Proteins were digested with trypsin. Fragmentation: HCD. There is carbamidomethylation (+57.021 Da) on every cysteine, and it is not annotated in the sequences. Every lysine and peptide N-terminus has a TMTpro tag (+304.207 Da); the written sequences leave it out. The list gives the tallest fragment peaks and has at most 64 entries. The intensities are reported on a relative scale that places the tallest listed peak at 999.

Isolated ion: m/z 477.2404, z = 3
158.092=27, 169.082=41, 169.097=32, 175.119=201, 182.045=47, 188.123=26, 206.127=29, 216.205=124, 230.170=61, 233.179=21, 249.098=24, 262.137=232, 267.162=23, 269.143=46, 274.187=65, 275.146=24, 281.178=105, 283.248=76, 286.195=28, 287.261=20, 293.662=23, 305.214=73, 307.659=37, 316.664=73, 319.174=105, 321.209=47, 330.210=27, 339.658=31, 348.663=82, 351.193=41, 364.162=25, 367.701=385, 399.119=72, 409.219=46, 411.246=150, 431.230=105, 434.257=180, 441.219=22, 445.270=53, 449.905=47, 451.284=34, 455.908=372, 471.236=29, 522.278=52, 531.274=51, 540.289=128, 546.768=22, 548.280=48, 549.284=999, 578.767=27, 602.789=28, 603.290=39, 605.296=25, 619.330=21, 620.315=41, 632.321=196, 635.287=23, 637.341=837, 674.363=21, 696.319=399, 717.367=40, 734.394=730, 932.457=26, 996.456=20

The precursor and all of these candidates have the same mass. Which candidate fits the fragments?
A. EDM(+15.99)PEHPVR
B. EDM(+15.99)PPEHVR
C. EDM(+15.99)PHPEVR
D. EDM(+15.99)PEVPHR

Answer: B

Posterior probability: 0.99
Peaks accounted for: 158.092 y1-NH3; 175.119 y1; 206.127 y3++; 262.137 y4-NH3++; 274.187 y2; 305.214 cleaved tag; 319.174 y5++; 364.162 PEH internal; 367.701 y6++; 409.219 y7-CH4SO++; 411.246 y3; 434.257 b1; 441.219 y7++; 455.908 parent-CH4SO+++; 471.236 parent-H2O+++; 522.278 y4-H2O; 531.274 b2-H2O; 540.289 y4; 549.284 b2; 578.767 b7++; 619.330 y5-H2O; 620.315 y5-NH3; 632.321 b3-CH4SO; 637.341 y5; 696.319 b3; 717.367 y6-NH3; 734.394 y6; 932.457 y8-CH4SO; 996.456 y8